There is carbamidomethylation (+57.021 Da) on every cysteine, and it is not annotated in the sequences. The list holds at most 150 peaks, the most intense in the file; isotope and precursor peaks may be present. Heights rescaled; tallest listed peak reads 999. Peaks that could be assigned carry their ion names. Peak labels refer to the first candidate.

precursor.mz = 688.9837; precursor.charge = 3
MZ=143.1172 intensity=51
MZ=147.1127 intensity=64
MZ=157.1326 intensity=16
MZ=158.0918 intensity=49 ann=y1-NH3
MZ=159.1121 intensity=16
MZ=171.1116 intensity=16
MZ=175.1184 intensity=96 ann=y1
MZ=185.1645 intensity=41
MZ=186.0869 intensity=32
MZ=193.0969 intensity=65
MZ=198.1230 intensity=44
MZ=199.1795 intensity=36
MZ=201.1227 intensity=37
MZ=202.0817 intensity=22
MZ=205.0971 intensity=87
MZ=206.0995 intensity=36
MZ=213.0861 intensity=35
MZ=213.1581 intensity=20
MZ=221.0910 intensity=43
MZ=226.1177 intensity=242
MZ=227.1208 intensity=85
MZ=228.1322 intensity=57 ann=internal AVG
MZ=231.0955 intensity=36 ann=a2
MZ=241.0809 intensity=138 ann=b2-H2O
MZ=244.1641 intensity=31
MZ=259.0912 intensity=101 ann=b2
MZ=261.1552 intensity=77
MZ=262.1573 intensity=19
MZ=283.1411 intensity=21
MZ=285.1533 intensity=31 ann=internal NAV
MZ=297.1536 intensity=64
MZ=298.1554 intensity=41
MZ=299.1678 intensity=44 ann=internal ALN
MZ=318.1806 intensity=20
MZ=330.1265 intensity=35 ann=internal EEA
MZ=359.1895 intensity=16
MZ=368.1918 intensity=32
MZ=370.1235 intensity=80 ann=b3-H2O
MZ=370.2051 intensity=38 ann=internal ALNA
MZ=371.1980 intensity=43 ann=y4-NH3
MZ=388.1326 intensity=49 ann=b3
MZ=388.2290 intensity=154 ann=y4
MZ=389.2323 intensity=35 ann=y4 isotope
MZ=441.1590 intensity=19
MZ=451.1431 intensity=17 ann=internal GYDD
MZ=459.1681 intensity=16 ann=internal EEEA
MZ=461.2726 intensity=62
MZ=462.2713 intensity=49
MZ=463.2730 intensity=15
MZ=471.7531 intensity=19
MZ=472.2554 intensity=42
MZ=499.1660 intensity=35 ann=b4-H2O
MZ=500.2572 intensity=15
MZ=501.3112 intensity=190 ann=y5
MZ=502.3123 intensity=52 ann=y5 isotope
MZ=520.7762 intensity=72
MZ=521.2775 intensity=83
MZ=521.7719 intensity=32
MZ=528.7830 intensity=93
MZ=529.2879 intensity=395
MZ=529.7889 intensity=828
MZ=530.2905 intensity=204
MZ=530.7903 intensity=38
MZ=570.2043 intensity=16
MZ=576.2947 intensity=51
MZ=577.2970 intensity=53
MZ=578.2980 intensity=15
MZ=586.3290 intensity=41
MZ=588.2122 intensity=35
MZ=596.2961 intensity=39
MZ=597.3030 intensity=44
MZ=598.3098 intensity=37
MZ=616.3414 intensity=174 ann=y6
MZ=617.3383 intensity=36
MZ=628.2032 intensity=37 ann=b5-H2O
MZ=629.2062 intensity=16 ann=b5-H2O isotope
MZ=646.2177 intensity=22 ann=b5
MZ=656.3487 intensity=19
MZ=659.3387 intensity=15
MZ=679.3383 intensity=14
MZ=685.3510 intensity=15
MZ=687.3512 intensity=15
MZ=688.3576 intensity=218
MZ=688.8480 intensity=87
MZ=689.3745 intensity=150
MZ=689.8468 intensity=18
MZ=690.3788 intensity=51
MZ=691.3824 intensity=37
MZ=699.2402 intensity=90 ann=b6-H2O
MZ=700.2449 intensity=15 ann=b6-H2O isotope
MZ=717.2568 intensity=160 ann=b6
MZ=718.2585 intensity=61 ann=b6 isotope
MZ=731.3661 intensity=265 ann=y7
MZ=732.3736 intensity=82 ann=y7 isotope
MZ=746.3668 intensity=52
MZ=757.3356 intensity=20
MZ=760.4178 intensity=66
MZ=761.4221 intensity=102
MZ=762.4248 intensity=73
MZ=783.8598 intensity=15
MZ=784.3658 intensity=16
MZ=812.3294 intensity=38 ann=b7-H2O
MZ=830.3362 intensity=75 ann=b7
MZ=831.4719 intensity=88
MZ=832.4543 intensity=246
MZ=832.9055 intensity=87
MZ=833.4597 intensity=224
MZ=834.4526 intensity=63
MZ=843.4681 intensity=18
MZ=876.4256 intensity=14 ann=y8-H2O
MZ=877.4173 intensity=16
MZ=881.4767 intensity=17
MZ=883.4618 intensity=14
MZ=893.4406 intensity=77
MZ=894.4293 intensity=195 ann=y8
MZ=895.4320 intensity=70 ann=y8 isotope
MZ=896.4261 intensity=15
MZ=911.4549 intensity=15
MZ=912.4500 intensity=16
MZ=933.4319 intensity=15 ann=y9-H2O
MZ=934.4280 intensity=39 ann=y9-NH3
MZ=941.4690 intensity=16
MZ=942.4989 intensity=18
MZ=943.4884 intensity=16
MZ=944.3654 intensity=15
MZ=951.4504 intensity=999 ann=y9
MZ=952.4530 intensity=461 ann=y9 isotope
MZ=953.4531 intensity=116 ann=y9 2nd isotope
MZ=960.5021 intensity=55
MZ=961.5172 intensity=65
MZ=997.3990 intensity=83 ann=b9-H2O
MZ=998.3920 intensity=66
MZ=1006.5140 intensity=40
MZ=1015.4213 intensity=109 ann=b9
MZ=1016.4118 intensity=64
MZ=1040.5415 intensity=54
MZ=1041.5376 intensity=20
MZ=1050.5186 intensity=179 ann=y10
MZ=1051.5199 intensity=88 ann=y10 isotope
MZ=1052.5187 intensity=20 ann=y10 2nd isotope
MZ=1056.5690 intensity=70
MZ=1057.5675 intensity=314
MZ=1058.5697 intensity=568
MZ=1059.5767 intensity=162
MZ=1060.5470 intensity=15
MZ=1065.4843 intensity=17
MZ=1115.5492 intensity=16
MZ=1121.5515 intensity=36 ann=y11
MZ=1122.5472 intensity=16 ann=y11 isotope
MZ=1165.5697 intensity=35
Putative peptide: EEEEEALNAVGYDDIGGVR
Probability correct: 99%
Mods: none
Elemental formula: C86H133N23O36
Mass error: +0.4 ppm
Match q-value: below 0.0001
Protein match: vesicle-fusing ATPase (A0A7M7G6V3)
Organism: Nasonia vitripennis
Neutral mass: 2063.929 Da
Order taken from the database: G16-V18

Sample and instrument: Organism of origin: Nasonia vitripennis. Cleaved with trypsin. Acquisition instrument: Q Exactive HF.